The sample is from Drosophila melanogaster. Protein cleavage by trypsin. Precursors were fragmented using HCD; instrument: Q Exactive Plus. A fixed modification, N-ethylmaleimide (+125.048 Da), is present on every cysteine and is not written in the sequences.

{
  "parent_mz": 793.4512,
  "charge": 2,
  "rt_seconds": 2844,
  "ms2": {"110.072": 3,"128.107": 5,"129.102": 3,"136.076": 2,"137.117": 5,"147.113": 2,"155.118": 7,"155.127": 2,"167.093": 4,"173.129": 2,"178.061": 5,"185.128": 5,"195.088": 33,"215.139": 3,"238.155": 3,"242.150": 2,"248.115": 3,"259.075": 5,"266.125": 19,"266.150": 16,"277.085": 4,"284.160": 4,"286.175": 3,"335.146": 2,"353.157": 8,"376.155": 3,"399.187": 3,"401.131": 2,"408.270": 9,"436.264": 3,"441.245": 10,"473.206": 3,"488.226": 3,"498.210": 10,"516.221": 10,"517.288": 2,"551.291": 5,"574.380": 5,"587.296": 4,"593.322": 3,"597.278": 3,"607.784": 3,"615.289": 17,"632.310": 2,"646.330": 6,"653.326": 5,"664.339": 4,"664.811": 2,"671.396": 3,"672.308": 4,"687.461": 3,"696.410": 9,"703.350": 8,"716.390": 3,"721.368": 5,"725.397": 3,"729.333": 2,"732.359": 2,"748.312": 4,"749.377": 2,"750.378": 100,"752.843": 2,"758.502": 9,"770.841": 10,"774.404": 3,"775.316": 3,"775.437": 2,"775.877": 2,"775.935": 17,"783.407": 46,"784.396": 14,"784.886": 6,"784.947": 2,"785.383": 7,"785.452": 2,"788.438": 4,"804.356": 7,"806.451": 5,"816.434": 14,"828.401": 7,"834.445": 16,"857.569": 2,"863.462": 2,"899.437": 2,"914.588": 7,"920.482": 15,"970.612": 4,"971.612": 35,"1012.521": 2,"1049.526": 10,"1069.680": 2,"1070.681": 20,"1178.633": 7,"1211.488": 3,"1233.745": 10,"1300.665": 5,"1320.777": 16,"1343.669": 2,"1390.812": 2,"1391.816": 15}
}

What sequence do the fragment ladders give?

In neutral form, the 2+ precursor at m/z 793.4512 has a mass of 1584.888 Da.

y series, read from the C-terminus, starting from water plus a proton (19.018):
y1 155.127: +136.109 = K(+8.01)
y? 408.270: +253.143 = tentatively P + R, order unknown
y? 574.380: +166.110 = R(+10.01)
y? 687.461: +113.081 = L/I
y? 758.502: +71.041 = A
y? 857.569: +99.067 = V
y? 914.588: +57.019 = G
y? 971.612: +57.024 = G
y? 1070.681: +99.069 = V
y? 1233.745: +163.064 = Y
y? 1320.777: +87.032 = S
y? 1391.816: +71.039 = A
Step from the final y ion to the whole peptide (MH+): 194.08 = tentatively G + H, order unknown

b ladder (N-terminus first), start = proton (1.007):
b2 195.088: +194.081 = tentatively G + H, order unknown
b3 266.125: +71.037 = A
b4 353.157: +87.032 = S
b5 516.221: +163.064 = Y
b6 615.289: +99.068 = V
b7 672.308: +57.019 = G
b8 729.333: +57.025 = G
b9 828.401: +99.068 = V
b10 899.437: +71.036 = A
b11 1012.521: +113.084 = L/I
b12 1178.633: +166.112 = R(+10.01)

So far the sequence reads <194.081>ASYVGGVALR(+10.01)<253.143>K(+8.01), with masses in place of the unread parts. L is written for L/I.

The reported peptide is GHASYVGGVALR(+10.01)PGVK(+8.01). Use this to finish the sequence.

GH accounts for the 194.081 gap (calc. 194.080).
PGV accounts for the 253.143 gap (calc. 253.143).
Calculated mass 1584.886 Da; observed 1584.888 Da.

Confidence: confident, 99%
Peak annotations: y1 at 155.127, y4 at 408.270, y5 at 574.380, y6 at 687.461, y7 at 758.502, y8 at 857.569, y9 at 914.588, y10 at 971.612, y11 at 1070.681, y12 at 1233.745, y13 at 1320.777, y14 at 1391.816, y14++ at 696.410, b2 at 195.088, b3 at 266.125, b4 at 353.157, b5 at 516.221, b6 at 615.289, b7 at 672.308, b8 at 729.333, b9 at 828.401, b10 at 899.437, b11 at 1012.521, b12 at 1178.633, b15++ at 716.390, y1-H2O at 137.117, b3-H2O at 248.115, b4-H2O at 335.146, b5-H2O at 498.210, b6-H2O at 597.278, a2 at 167.093, a5 at 488.226, a6 at 587.296, immonium H at 110.072, immonium Y at 136.076